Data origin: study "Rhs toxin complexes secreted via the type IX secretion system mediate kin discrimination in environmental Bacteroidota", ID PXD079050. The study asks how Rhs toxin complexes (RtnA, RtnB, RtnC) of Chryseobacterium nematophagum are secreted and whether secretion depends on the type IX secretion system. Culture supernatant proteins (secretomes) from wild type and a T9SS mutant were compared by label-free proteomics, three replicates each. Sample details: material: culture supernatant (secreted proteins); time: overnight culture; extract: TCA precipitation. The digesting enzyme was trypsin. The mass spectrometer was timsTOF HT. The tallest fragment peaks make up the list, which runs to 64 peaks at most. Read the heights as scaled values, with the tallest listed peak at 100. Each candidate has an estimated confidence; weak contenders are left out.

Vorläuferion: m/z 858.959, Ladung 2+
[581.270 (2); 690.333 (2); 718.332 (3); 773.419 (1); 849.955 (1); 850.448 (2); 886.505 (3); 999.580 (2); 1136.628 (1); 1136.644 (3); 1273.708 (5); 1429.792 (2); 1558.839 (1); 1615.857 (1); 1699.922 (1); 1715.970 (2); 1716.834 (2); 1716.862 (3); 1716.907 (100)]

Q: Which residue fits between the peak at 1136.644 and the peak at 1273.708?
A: That is a gap of 137.064, so it matches histidine (H) (residue mass 137.059).

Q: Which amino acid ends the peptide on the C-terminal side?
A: Arginine, i.e. R.

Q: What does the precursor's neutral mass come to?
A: Mass (neutral) 1715.903 Da, computed as (m/z − 1.00728) × 2.

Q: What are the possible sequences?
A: TGEGVHHLLEQIVER (almost certain)

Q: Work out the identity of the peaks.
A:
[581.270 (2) b6; 690.333 (2) a7; 718.332 (3) b7; 773.419 (1) y6; 849.955 (1) precursor-H2O²⁺; 850.448 (2) precursor-NH3²⁺; 886.505 (3) y7; 999.580 (2) y8; 1136.628 (1) ?; 1136.644 (3) y9; 1273.708 (5) y10; 1429.792 (2) y12; 1558.839 (1) y13; 1615.857 (1) y14; 1699.922 (1) ?; 1715.970 (2) ?; 1716.834 (2) ?; 1716.862 (3) ?; 1716.907 (100) precursor]

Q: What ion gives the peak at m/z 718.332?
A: m/z 718.332: b7, the first 7 residues (TGEGVHH), charge 1+.

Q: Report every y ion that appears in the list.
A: y6, y7, y8, y9, y10, y12, y13 and y14.